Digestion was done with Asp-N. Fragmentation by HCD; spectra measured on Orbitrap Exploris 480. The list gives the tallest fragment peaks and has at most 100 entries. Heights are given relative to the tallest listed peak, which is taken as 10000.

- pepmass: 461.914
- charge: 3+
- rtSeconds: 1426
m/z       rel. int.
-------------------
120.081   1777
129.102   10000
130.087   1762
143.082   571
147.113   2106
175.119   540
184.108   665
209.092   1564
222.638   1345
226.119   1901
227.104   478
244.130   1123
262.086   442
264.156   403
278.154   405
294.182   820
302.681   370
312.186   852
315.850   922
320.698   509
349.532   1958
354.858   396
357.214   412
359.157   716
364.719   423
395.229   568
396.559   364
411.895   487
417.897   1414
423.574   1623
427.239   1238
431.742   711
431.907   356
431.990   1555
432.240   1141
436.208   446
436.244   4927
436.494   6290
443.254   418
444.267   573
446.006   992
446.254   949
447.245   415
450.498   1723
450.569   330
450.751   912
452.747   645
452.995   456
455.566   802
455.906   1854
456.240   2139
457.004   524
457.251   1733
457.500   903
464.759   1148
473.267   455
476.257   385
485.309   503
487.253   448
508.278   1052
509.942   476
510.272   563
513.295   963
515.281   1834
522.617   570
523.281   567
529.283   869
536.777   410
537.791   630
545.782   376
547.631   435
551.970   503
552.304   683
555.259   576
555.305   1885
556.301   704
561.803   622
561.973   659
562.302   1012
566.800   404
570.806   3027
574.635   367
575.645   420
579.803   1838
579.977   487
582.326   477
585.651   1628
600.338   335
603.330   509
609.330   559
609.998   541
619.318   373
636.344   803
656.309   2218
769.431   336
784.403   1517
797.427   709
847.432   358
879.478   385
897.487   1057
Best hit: DKDKLKTC(cam)TFK
Match probability: 0.99
Modifications: carbamidomethylation on C8
Neutral mass: 1382.720 Da
Marked peaks:
  120.081 immonium F
  129.102 y1-H2O+
  130.087 y1-NH3+
  147.113 y1+
  226.119 b2-H2O+
  227.104 b2-NH3+
  244.130 b2+
  294.182 y2+
  357.214 DKL internal
  359.157 b3+
  364.719 b6++
  395.229 y3+
  423.574 y10+++
  456.240 parent-NH3+++
  485.309 KDKL internal
  487.253 b4+
  513.295 y8++
  536.777 b9-H2O++
  545.782 b9++
  555.259 y4+
  561.803 y9-H2O++
  570.806 y9++
  582.326 b5-H2O+
  600.338 b5+
  619.318 b10++
  656.309 y5+
  784.403 y6+
  879.478 y7-H2O+
  897.487 y7+